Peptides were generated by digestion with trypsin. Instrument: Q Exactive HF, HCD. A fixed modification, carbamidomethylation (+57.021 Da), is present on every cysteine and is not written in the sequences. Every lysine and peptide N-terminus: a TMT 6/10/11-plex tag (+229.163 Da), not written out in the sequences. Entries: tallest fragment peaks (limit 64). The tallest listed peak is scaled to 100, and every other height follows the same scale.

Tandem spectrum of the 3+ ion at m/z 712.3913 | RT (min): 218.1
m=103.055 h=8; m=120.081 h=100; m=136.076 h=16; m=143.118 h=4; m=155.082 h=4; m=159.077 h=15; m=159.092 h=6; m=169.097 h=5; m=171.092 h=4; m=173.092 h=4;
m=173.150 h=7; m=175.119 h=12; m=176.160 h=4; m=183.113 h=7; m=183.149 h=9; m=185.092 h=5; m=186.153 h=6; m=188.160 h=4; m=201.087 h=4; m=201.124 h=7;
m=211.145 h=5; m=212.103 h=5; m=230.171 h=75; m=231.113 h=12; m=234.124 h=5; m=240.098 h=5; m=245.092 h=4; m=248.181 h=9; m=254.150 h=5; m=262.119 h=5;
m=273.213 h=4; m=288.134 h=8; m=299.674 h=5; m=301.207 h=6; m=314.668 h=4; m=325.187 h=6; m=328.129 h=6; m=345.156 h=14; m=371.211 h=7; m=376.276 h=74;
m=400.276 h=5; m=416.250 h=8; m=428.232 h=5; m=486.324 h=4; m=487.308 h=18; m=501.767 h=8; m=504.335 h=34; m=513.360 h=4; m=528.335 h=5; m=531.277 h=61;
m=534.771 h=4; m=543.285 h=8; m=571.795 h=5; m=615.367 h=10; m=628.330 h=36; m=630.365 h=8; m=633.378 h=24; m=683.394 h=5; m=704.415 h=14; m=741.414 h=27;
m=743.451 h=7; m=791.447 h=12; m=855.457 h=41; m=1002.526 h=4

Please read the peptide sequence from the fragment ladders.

With m/z 712.3913 and charge 3+, the precursor has a neutral mass of 2134.152 Da.

y ions: C-terminus first, starting mass water plus a proton (19.018):
y1 376.276: +357.258 = K(+229.16)
y2 504.335: +128.059 = Q
y3 633.378: +129.043 = E
y4 704.415: +71.037 = A
y5 791.447: +87.032 = S
From the last y ion to the whole peptide (MH+): 1343.71 = unidentified residues

b ions: N-terminus first, starting mass one proton (1.007):
b1 416.250: +415.243 = W with the terminal +229.16
b2 531.277: +115.027 = D
b3 628.330: +97.053 = P
b4 741.414: +113.084 = L/I
b5 855.457: +114.043 = N
b6 1002.526: +147.069 = F

Across the two ladders, b 1002.526 to the complement of y 791.447: 342.19 = tentatively R + W, order unknown

Combined: WDPLNF[342.19 Da]SAEQK. These steps give only the mass of each gap. L stands for leucine or isoleucine, which have the same mass.

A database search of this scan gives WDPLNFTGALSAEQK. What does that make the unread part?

TGAL weighs 342.190, for the gap of 342.19.
Calculated mass 2134.146 Da; observed 2134.152 Da.

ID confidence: almost certain, 99%
Assigned peaks: 120.081 = immonium F; 230.171 = whole tag; 376.276 = y1; 531.277 = b2; 855.457 = b5; 628.330 = b3; 504.335 = y2; 741.414 = b4; 633.378 = y3; 487.308 = y2-NH3; 159.077 = int TG; 704.415 = y4; 791.447 = y5; 615.367 = y3-H2O; 183.149 = int PL-CO; 416.250 = b1; 201.124 = int LS; 183.113 = int LS-H2O; 325.187 = int PLN; 159.092 = immonium W; 211.145 = int PL; 262.119 = int NF; 234.124 = int NF-CO; 201.087 = int AE; 173.092 = int AE-CO; 486.324 = y2-H2O; 1002.526 = b6